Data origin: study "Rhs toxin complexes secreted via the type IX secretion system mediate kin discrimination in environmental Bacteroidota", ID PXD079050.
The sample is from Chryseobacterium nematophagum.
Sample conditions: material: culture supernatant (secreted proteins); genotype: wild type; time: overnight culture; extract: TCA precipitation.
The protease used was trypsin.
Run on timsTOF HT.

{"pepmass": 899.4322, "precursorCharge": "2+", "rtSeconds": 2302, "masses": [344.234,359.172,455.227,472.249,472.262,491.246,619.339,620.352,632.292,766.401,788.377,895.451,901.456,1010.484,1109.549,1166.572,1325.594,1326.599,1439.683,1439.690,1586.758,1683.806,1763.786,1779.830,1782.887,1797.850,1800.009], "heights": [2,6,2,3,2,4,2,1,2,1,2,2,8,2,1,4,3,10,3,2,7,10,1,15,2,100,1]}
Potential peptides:
#1 NPFIC(cam)GVDEFKTQDK, 99%
PTMs: carbamidomethylation on C5 | Molecular formula: C79H120N20O26S | Monoisotopic mass: 1796.8403 Da | Precursor mass error: +5.3 ppm | Bonds covered: 10 of 14 | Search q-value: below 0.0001 | Stretches of unproven order: E9-F10, T12-K15
Ions assigned:
359.172 b3+
455.227 b4-NH3+
491.246 y4+
619.339 y5+
632.292 b5+
788.377 b7+
895.451 y7+
1010.484 y8+
1109.549 y9+
1166.572 y10+
1326.599 y11+
1439.683 y12+
1586.758 y13+
1683.806 y14+
1797.850 precursor+